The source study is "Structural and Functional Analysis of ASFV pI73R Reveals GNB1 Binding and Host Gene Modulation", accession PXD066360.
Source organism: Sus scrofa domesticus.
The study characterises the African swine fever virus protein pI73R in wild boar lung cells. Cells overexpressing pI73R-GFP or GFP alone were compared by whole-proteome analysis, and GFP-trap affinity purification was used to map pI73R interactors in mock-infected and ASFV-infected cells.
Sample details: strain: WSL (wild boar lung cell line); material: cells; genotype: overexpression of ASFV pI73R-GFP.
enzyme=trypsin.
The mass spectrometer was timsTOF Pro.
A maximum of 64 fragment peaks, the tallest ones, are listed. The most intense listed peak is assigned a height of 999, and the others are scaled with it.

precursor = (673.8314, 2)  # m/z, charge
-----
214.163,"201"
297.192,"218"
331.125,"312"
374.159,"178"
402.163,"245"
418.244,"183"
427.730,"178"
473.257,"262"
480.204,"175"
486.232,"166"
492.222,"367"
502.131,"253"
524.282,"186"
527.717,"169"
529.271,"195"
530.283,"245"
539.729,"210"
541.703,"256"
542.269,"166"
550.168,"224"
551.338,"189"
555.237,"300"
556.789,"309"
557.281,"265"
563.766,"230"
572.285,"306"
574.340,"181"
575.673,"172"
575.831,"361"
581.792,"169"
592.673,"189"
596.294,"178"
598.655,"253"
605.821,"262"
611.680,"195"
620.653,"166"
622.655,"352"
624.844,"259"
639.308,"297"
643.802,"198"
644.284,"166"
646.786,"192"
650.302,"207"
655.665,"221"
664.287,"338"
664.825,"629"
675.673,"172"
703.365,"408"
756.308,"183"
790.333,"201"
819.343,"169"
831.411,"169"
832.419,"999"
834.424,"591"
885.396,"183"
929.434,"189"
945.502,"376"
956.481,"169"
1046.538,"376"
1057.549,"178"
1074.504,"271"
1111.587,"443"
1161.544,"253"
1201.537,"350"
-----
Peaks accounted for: 574.340 y5; 703.365 y6 +E; 832.419 y7 +E; 945.502 y8 +L; 473.257 y8++; 1046.538 y9 +T; 402.163 b4; 644.284 b6 +LE; 929.434 b8 +ER; 572.285 y10-H2O++; 756.308 b7-NH3; 492.222 b9-NH3++; 664.825 precursor-H2O++; 331.125 int(NDT); 486.232 int(EERA)
Rank 1: ANDTLEERAEAK 0.99
Monoisotopic mass: 1345.6474 Da
Cleavages seen: 6 of 11
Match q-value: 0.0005
From protein: Cell growth-regulating nucleolar protein (LYAR, A0A4X1SH49)
Protein positions: 175-186
Order taken from the database: A1-D3, A9-K12